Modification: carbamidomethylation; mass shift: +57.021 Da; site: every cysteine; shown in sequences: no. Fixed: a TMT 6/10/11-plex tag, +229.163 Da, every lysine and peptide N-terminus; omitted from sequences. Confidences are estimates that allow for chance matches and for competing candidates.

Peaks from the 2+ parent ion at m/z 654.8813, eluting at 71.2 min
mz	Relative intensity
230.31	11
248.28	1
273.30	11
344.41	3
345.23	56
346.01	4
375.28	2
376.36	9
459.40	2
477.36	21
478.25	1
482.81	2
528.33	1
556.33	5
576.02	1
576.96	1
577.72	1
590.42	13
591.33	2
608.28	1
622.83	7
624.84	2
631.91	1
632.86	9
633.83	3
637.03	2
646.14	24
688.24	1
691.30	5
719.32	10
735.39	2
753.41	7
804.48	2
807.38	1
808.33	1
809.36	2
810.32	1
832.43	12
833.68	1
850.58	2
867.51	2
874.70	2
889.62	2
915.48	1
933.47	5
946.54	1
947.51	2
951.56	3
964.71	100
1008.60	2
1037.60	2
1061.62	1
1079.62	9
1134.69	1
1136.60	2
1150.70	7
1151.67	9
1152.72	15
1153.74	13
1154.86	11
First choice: DPNYITK [very strong, 99%]
PTMs: only the fixed ones; Formula: C54[13C]8H99N11[15N]2O17; Calculated mass: 1307.7491 Da; Share of listed intensity explained: 64%; Backbone bonds with an ion: 6 of 6; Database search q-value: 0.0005; From protein: Eukaryotic translation initiation factor 5 (PAPYR_3947, A0ABQ8UN48); Organism: Paratrimastix pyriformis; Residues whose order the peaks leave open: none
Peak identities: 376.36: y1, 477.36: y2, 590.42: y3, 753.41: y4, 867.51: y5, 964.71: y6, 482.81: y6²⁺, 345.23: b1, 556.33: b3, 719.32: b4, 832.43: b5, 933.47: b6, 691.30: a4, 804.48: a5, 646.14: precursor-H2O²⁺, 478.25: y2 M+1, 591.33: y3 M+1

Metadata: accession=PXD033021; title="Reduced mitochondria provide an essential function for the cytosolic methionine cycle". The origin of the sample is Paratrimastix pyriformis. Conditions of this sample: material: cells; tmt channels: differential centrifugation subcellular fractions (LOPIT). Protease for the digest: trypsin. Instrument: Orbitrap Fusion (fragmentation by CID). Fragment masses are of low resolution, good to about 0.5 m/z.